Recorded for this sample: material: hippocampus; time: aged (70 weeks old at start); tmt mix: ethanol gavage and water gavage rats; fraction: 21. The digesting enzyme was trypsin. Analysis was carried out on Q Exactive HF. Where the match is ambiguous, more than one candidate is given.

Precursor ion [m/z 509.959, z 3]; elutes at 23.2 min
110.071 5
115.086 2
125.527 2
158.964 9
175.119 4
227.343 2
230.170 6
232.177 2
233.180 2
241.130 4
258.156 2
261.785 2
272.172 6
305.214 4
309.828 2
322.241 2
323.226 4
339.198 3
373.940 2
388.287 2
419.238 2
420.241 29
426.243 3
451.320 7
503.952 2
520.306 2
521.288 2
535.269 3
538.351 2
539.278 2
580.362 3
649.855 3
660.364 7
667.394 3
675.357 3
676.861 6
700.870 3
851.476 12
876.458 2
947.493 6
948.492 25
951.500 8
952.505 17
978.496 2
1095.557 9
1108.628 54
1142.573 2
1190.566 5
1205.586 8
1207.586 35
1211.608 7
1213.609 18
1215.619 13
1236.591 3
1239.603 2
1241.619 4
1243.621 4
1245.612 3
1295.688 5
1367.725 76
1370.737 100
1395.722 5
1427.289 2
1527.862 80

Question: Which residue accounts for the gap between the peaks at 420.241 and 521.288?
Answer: Gap: 101.047 | Match: threonine (T) | Residue mass: 101.048

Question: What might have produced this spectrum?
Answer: (tmtpro)-DTRPSSEK(tmtpro)
Reliability: 99%

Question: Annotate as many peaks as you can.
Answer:
1527.862,precursor
1108.628,y7
420.241,b1
851.476,y5
451.320,y1
660.364,b3-NH3
305.214,whole tag
339.198,b3²⁺
426.243,y5²⁺
667.394,y3
580.362,y2
521.288,b2
539.278,b7²⁺
503.952,precursor-H2O³⁺